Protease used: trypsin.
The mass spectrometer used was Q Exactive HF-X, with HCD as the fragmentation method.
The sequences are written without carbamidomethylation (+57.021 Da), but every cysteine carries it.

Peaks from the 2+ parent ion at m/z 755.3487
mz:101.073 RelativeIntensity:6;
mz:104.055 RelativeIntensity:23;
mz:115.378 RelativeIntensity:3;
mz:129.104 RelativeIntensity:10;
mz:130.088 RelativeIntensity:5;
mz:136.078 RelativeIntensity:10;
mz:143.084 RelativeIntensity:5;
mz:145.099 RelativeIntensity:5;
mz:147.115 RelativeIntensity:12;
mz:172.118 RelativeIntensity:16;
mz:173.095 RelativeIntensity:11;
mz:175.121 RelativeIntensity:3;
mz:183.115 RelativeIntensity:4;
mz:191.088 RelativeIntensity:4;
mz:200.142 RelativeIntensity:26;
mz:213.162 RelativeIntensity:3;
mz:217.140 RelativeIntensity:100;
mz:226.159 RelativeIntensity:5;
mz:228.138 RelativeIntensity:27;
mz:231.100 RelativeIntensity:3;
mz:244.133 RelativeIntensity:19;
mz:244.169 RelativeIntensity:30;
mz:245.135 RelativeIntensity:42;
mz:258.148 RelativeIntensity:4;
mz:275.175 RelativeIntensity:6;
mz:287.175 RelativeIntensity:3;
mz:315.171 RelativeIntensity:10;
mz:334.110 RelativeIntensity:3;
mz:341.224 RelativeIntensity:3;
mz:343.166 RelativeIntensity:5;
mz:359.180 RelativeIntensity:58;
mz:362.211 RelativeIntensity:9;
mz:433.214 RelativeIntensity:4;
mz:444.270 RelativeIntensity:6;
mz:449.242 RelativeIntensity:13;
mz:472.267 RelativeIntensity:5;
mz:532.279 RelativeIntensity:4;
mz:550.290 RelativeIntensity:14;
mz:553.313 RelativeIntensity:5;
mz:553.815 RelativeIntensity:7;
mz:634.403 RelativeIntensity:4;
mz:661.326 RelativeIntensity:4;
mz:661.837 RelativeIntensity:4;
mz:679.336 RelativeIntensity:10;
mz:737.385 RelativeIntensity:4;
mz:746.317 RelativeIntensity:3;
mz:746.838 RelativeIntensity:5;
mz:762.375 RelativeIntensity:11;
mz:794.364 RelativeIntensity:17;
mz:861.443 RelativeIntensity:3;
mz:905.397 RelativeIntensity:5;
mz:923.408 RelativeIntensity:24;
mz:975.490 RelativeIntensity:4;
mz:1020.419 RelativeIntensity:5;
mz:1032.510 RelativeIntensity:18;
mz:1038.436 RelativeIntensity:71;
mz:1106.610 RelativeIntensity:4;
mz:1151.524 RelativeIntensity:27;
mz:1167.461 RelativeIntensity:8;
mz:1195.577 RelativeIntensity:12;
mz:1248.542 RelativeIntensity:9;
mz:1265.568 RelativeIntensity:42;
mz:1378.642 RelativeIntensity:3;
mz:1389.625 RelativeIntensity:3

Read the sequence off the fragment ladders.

The precursor ion (m/z 755.3487, charge 2+) has a neutral mass of 1508.683 Da.

y fragments, read from the C-terminus, starting with one water and one proton (19.018):
y1 147.115: +128.097 = K
y2 275.175: +128.060 = Q
y3 362.211: +87.036 = S
y4 449.242: +87.031 = S
y5 550.290: +101.048 = T
y6 679.336: +129.046 = E
y7 794.364: +115.028 = D
y8 923.408: +129.044 = E
y9 1038.436: +115.028 = D
y10 1151.524: +113.088 = L/I
y11 1265.568: +114.044 = N
y12 1378.642: +113.074 = L/I
MH+ - last y ion: 131.05 = M

b series, N-terminal residue first, counted from a proton (1.007):
b2 245.135: +244.128 = a mass that would fit F + P, or L/I + M
b3 359.180: +114.045 = N
b4 472.267: +113.087 = L/I

The peptide that matches is MLNLDEDETSSQK, with a calculated mass of 1508.666 Da. The ladders do not distinguish L from I.

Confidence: very strong, 99%
Matched peaks:
mz,ion
147.115,y1
275.175,y2
362.211,y3
449.242,y4
550.290,y5
679.336,y6
794.364,y7
923.408,y8
1038.436,y9
1151.524,y10
1265.568,y11
1378.642,y12
245.135,b2
359.180,b3
472.267,b4
129.104,y1-H2O
130.088,y1-NH3
258.148,y2-NH3
532.279,y5-H2O
661.326,y6-H2O
905.397,y8-H2O
1020.419,y9-H2O
1248.542,y11-NH3
217.140,a2
444.270,a4
746.838,prec-NH3²⁺
200.142,int(LN-CO)
228.138,int(LN)
231.100,int(ET)
341.224,int(LNL)
343.166,int(NLD)
101.073,imm(Q)
104.055,imm(M)
Probably mixed in: TAAAYGNVTEVEER, 2+, precursor 755.38. Ions: b2 173.095, y1 175.121, b3 244.133, b4 315.171, y3 433.214, y6 762.375, y7 861.443, y8 975.490, y9 1032.510, y10 1195.577